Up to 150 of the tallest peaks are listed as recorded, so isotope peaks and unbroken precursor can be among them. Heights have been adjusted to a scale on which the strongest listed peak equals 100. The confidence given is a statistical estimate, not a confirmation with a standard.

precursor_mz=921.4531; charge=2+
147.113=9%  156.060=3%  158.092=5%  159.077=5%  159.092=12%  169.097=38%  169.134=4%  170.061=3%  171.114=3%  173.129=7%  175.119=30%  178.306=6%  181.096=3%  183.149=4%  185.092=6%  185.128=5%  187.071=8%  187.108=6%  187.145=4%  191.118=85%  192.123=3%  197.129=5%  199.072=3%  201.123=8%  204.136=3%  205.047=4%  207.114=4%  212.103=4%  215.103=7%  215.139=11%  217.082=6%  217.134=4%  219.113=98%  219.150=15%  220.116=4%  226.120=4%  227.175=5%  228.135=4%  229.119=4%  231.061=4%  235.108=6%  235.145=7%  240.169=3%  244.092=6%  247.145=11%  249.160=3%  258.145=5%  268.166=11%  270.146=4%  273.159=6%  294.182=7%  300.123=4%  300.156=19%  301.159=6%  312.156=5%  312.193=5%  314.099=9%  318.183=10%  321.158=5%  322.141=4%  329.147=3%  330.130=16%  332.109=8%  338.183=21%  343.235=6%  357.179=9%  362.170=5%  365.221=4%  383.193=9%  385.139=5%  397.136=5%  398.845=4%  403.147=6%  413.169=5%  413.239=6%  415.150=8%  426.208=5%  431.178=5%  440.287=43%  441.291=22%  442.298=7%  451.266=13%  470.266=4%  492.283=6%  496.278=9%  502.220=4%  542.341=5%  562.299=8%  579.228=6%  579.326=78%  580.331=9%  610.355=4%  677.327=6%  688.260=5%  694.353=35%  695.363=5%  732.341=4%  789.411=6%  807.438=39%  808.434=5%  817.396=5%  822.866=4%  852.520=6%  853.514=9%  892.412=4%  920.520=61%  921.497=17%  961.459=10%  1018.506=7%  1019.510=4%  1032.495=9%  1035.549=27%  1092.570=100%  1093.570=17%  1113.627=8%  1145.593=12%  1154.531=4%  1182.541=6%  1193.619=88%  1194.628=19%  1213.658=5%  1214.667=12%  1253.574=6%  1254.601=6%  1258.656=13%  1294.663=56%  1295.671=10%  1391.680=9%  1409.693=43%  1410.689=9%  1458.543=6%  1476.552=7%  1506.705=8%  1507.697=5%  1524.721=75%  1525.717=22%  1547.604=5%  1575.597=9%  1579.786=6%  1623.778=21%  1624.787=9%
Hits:
#1 AFVDDTTGDLLDQLYR - 99%
Mods: none; Precursor error: +4.0 ppm; Matched intensity: 62%; Bonds covered: 13 of 15; Order not shown by the fragments: A1-F2, D9-L10
Explained peaks: 175.119 is y1; 338.183 is y2; 451.266 is y3; 579.326 is y4; 694.353 is y5; 807.438 is y6; 1035.549 is y8; 1092.570 is y9; 1193.619 is y10; 1294.663 is y11; 1409.693 is y12; 1524.721 is y13; 1623.778 is y14; 219.113 is b2; 318.183 is b3; 158.092 is y1-NH3; 321.158 is y2-NH3; 562.299 is y4-NH3; 677.327 is y5-NH3; 1391.680 is y12-H2O; 1506.705 is y13-H2O; 191.118 is a2; 159.077 is internal TG; 187.108 is internal VD-CO; 199.072 is internal DT-H2O; 201.123 is internal DL-CO; 215.103 is internal VD; 217.082 is internal DT; 219.150 is internal FV-CO; 227.175 is internal LL; 229.119 is internal DL; 231.061 is internal DD; 244.092 is internal DQ; 247.145 is internal FV; 314.099 is internal DDT-H2O; 330.130 is internal VDD; 332.109 is internal DDT; 357.179 is internal LDQ; 362.170 is internal FVD; 431.178 is internal VDDT; 470.266 is internal LLDQ; 192.123 is a2 13C; 220.116 is b2 13C; 580.331 is y4 13C; 808.434 is y6 13C; 1093.570 is y9 13C; 1194.628 is y10 13C; 1295.671 is y11 13C; 1410.689 is y12 13C; 1507.697 is y13-H2O 13C; 1525.717 is y13 13C; 1624.787 is y14 13C

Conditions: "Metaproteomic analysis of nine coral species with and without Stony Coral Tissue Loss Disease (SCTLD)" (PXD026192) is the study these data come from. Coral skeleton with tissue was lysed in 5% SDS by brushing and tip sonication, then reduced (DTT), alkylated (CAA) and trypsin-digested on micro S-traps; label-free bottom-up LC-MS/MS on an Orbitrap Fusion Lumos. The sample: organism: Pseudodiploria strigosa; material: coral nubbin (tissue with skeleton). Protein cleavage by trypsin. The instrument in this experiment was Orbitrap Fusion Lumos.